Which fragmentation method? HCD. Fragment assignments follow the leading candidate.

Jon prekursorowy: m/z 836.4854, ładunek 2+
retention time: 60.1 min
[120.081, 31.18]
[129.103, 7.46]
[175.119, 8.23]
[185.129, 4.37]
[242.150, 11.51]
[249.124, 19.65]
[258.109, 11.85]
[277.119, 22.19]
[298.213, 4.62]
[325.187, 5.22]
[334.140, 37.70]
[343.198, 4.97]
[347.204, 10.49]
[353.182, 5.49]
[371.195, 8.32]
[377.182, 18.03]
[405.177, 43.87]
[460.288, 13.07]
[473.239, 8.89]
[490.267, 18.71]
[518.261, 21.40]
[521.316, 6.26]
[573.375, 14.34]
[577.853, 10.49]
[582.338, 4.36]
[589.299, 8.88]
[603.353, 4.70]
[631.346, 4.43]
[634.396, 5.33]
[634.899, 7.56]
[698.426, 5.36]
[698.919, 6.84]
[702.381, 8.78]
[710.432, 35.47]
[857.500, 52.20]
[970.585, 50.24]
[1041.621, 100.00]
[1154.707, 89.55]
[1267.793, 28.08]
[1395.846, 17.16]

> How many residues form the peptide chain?
It contains 15 residues.

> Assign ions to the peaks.
175.119 y1 +R; 347.204 y3 +AT; 460.288 y4 +L; 573.375 y5 +L; 710.432 y6 +H; 857.500 y7 +F; 970.585 y8 +L; 1041.621 y9 +A; 521.316 y9++; 1154.707 y10 +I; 577.853 y10++; 1267.793 y11 +I; 634.396 y11++; 1395.846 y13 +GA; 698.426 y13++; 277.119 b2 +FE; 334.140 b3 +G; 405.177 b4 +A; 518.261 b5 +I; 631.346 b6 +I; 702.381 b7 +A; 249.124 a2; 377.182 a4; 490.267 a5; 603.353 a6; 185.129 int AI; 242.150 int GAI; 258.109 int EGA; 298.213 int AII; 371.195 int EGAI; 120.081 imm(F); 634.899 y11++ isotope

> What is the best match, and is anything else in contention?
FEGAIIALFHLLATR
Certainty: 99%